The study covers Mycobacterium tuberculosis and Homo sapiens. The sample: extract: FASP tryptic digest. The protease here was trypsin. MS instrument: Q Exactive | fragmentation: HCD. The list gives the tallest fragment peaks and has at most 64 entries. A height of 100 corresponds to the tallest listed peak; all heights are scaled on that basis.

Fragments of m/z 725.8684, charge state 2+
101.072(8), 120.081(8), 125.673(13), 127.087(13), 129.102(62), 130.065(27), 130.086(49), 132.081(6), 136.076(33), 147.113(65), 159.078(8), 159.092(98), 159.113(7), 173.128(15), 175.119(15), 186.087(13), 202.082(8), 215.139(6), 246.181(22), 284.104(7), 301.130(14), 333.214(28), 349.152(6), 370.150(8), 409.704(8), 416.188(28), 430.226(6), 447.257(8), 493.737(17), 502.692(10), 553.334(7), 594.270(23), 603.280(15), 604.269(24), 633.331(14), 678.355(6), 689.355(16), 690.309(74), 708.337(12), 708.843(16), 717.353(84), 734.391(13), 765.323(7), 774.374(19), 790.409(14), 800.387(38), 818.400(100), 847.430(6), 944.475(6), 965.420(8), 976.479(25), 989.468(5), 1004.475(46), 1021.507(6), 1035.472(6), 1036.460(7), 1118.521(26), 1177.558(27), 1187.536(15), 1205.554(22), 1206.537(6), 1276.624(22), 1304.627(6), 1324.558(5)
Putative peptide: (cam)-RSDTSLTWNSVK
Confidence in the match: 45%
Other contenders: RSD(cam)TSLTWNSVK (confidence 25%); something else (confidence 30%)
These differ only in where the modification sits.
Observed mass: 1449.722 Da
What each peak is (best match): y1+ 147.113, y2+ 246.181, y3+ 333.214, y4+ 447.257, y5+ 633.331, b3+ 416.188, b5+ 604.269, b6+ 717.353, b7+ 818.400, b7++ 409.704, b8+ 1004.475, b9+ 1118.521, b10+ 1205.554, b10++ 603.280, b11+ 1304.627, y1-H2O+ 129.102, y1-NH3+ 130.086, y4-NH3+ 430.226, b7-H2O+ 800.387, b8-H2O++ 493.737, b10-H2O+ 1187.536, b10-H2O++ 594.270, a6+ 689.355, a7+ 790.409, a8+ 976.479, a10+ 1177.558, a11+ 1276.624, internal NS 202.082, internal LT 215.139, internal WN 301.130, W immonium 159.092